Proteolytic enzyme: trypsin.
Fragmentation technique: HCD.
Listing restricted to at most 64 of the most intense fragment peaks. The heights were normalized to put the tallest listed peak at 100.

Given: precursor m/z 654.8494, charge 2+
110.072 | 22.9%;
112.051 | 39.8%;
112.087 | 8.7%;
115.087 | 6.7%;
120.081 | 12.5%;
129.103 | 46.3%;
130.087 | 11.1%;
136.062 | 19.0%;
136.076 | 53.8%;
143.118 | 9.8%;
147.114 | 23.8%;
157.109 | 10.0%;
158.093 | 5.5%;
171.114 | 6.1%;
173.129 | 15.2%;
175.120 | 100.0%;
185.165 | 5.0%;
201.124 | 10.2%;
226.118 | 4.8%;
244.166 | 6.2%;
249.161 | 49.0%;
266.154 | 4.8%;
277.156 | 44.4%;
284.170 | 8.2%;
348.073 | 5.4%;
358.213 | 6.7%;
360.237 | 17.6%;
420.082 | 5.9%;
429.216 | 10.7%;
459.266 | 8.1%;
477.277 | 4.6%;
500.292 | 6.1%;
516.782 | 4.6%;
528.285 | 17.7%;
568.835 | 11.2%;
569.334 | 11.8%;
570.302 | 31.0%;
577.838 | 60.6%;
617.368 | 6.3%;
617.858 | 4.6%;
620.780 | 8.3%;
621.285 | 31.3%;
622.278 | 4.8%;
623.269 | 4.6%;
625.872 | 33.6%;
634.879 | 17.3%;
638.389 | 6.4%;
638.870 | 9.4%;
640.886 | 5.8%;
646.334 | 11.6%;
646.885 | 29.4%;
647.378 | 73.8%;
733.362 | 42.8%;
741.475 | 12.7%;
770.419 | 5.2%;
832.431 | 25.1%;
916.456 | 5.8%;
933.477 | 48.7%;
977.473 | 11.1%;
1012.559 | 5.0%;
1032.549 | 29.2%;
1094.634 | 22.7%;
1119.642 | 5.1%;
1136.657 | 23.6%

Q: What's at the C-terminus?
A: Arginine, symbol R.

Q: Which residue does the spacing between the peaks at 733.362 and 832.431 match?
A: The peaks are 99.069 apart, matching valine (V) with residue mass 99.068.

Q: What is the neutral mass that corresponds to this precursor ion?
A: 1307.684 Da, obtained as 2 × (m/z − 1.00728).

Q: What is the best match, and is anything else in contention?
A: YLVTVSGNDGKR, very high

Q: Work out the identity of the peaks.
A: 175.12: y1, 360.24: y3, 646.33: y6, 733.36: y7, 832.43: y8, 933.48: y9, 1032.55: y10, 516.78: y10^2, 277.16: b2, 477.28: b4, 157.11: y1-H2O, 158.09: y1-NH3, 916.46: y9-NH3, 358.21: b3-H2O, 459.27: b4-H2O, 249.16: a2, 112.09: immonium R-NH3, 136.08: immonium Y

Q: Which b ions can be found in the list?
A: b2 and b4.

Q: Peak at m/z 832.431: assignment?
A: It is y8 at m/z 832.431: the last 8 residues (VSGNDGKR), charge 1+.

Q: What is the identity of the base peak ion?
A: Identity of m/z 175.120: y1 - the last residue (R), charge 1+.

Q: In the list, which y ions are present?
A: y1, y3, y6, y7, y8, y9 and y10.